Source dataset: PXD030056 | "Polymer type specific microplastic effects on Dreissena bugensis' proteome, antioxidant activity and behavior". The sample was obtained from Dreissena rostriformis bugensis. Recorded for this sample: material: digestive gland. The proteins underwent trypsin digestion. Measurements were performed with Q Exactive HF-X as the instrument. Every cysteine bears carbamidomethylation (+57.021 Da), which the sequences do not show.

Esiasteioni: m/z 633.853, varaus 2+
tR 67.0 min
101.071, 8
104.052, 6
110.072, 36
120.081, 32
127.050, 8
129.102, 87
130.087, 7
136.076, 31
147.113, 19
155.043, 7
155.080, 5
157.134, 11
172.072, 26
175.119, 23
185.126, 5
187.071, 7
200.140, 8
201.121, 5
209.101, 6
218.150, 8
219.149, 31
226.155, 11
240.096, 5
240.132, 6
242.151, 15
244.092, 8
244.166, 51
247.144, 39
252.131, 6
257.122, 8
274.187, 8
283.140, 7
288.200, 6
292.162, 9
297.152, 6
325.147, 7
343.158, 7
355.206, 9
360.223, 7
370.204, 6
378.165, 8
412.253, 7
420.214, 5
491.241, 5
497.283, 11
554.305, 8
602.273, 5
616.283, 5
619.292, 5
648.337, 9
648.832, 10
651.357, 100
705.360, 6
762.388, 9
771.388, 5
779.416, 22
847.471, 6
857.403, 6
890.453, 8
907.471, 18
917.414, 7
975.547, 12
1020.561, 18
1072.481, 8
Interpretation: VFLQQPGPPQR, probability 99%
PTMs: none
Formula: C58H91N17O15
Calculated monoisotopic mass: 1265.6881 Da
Share of listed intensity explained: 38%
Bonds covered: 7 of 10
Protein: Cytochrome P450 (DPMN_035140, A0A9D4M6Z3)
Position in protein: 52-62
Measured neutral mass: 1265.691 Da
Peak identities: {"175.119": "y1", "497.283": "y4", "554.305": "y5", "651.357": "y6", "779.416": "y7", "907.471": "y8", "1020.561": "y9", "247.144": "b2", "360.223": "b3", "762.388": "y7-NH3", "890.453": "y8-NH3", "219.149": "a2", "283.140": "internal QPG", "101.071": "immonium Q", "120.081": "immonium F"}